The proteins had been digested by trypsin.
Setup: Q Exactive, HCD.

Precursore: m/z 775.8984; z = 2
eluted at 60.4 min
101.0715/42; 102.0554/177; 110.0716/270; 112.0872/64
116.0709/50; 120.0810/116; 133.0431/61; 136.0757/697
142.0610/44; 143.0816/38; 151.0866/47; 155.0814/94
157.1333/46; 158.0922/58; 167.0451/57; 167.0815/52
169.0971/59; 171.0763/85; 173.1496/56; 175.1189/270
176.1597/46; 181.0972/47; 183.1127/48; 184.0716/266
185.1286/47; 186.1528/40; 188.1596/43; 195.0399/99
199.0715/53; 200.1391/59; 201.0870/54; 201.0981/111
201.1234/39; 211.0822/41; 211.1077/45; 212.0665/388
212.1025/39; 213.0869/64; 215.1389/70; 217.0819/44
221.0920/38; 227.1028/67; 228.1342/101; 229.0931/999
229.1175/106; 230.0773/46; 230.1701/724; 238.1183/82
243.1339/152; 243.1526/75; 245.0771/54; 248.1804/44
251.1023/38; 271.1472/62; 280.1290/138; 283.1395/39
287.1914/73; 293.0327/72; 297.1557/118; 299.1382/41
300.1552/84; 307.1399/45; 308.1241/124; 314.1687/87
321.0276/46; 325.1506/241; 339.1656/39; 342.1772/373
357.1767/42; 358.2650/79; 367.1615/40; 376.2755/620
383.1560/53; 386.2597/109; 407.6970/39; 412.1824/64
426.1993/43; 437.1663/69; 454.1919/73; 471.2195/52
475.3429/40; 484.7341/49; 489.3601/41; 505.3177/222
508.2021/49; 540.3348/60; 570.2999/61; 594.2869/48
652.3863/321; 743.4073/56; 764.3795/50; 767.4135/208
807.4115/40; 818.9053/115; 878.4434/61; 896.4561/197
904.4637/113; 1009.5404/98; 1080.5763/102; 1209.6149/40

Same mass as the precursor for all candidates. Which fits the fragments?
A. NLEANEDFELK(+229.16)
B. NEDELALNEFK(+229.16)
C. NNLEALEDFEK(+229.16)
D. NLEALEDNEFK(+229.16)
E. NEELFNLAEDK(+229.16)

C fits best.

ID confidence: high
Labelled peaks: 229.09 b2, 230.17 intact tag, 376.28 y1, 212.07 b2-NH3, 342.18 b3, 652.39 y3, 325.15 b3-NH3, 505.32 y2, 767.41 y4, 896.46 y5, 102.06 E immonium, 120.08 F immonium, 201.10 a2, 1080.58 y7, 1009.54 y6, 314.17 internal LEA, 358.27 y1-H2O, 454.19 b4-NH3, 878.44 y5-H2O, 471.22 b4, 357.18 internal NLE, 211.08 b2-H2O, 1209.61 y8, 339.17 internal NLE-H2O